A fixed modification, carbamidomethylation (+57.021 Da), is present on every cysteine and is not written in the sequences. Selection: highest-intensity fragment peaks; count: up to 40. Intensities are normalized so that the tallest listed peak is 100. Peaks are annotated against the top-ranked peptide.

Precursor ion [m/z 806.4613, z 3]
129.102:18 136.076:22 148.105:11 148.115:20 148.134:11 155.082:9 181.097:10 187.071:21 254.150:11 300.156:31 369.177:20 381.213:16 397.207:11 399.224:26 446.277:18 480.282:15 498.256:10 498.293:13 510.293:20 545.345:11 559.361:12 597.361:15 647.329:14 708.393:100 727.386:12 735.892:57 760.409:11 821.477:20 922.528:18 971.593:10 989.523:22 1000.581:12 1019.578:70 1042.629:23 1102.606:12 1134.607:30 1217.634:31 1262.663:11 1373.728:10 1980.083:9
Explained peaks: 397.207 [y3+ +SYK] | 498.256 [y4+ +T] | 708.393 [y6+ +PL] | 821.477 [y7+ +L] | 922.528 [y8+ +T] | 1019.578 [y9+ +P] | 510.293 [y9++] | 1134.607 [y10+ +D] | 1262.663 [y11+ +Q] | 187.071 [b2+ +EG] | 300.156 [b3+ +L] | 399.224 [b4+ +V] | 498.293 [b5+ +V] | 597.361 [b6+ +V] | 971.593 [b9+ +KVF] | 1042.629 [b10+ +A] | 129.102 [y1-H2O+] | 381.213 [b4-H2O+] | 480.282 [b5-H2O+] | 446.277 [int. KVFA] | 136.076 [Imm-Y]
Likeliest peptide: EGLVVVKVFAIQDPTLPLTSYK, confident, 99%
Modified residues: none
Formula: C114H185N25O32
Calculated mass: 2416.3617 Da
Mass error: +0.1 ppm
Explained intensity: 63%
Backbone bonds with an ion: 15 of 21
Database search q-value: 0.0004
Protein: Phosphoinositide 3-kinase regulatory subunit 4 (PIK3R4, Q99570)
Taxon: Homo sapiens
Precursor neutral mass: 2416.362 Da
Residues whose order the peaks leave open: E1-G2, K7-F9, P17-L18, S20-K22

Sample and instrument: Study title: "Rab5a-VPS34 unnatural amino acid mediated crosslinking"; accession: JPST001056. Species sampled: Homo sapiens. Experimental condition: material: SDS-PAGE gel band of crosslinked product (~126 kDa); treatment: crosslinking with Rab5a(Q79L)-GTP carrying BrCO6K at position 84; crosslinking partner: VPS34 complex II. Peptides were generated by digestion with trypsin. Acquisition instrument: Orbitrap Fusion Lumos.